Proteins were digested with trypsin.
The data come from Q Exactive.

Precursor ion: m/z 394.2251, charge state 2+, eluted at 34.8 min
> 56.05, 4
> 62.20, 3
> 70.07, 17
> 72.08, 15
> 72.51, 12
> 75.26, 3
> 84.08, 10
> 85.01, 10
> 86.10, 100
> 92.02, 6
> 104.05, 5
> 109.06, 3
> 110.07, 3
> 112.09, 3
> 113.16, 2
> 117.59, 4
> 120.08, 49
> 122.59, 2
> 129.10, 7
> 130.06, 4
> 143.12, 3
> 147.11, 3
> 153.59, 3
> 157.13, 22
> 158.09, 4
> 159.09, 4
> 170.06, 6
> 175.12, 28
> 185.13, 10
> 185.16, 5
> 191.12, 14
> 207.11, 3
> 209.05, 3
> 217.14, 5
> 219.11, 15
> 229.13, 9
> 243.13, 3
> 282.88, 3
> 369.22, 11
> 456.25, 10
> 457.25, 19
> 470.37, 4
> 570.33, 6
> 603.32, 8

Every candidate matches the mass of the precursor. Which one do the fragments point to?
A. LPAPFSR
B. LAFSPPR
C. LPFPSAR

Pick B, LAFSPPR.

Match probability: 90%
Identified fragments: 70.07 = Imm-P; 86.10 = Imm-L/I; 112.09 = Imm-R-NH3; 120.08 = Imm-F; 157.13 = a2; 158.09 = y1-NH3; 175.12 = y1; 185.13 = b2; 191.12 = internal AF-CO; 219.11 = internal AF; 369.22 = y3; 456.25 = y4; 603.32 = y5